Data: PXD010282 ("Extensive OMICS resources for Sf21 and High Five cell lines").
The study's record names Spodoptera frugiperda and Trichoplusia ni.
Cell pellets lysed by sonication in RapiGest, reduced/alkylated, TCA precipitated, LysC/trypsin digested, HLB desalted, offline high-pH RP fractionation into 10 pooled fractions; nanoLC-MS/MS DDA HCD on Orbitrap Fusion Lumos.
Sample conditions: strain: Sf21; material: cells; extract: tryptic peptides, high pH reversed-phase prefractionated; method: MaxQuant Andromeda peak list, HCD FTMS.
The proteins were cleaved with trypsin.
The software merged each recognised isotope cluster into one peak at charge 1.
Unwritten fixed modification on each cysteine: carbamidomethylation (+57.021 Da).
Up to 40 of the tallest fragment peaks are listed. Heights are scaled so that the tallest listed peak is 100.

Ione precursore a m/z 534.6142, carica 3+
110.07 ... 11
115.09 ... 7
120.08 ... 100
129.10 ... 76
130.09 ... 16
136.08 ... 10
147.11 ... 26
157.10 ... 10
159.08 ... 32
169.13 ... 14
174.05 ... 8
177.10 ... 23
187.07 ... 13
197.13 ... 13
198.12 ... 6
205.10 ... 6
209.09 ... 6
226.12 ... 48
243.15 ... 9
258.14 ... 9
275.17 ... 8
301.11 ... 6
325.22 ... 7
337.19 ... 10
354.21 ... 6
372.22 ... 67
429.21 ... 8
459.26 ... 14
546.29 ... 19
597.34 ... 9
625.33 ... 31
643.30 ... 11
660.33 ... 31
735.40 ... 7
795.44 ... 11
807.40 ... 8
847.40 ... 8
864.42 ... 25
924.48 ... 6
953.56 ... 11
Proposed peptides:
* DANKPVIGFNSSPQK (near certain)
PTMs: none; Elemental formula: C70H112N20O23; Precursor error: -0.1 ppm; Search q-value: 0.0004; Measured neutral mass: 1600.821 Da; Residues whose order the peaks leave open: D1-A2, P5-V6
Ions assigned: 147.11 [y1+ +K]; 275.17 [y2+ +Q]; 372.22 [y3+ +P]; 459.26 [y4+ +S]; 546.29 [y5+ +S]; 660.33 [y6+ +N]; 807.40 [y7+ +F]; 864.42 [y8+ +G]; 187.07 [b2+ +DA]; 301.11 [b3+ +N]; 429.21 [b4+ +K]; 625.33 [b6+ +PV]; 795.44 [b8+ +IG]; 129.10 [y1-H2O+]; 130.09 [y1-NH3+]; 258.14 [y2-NH3+]; 354.21 [y3-H2O+]; 643.30 [y6-NH3+]; 847.40 [y8-NH3+]; 159.08 [a2+]; 597.34 [a6+]; 169.13 [internal PV-CO]; 177.10 [internal GF-CO]; 197.13 [internal PV]; 198.12 [internal PQ-CO]; 205.10 [internal GF]; 226.12 [internal PQ]; 243.15 [internal NK]; 325.22 [internal KPV]; 120.08 [immonium F]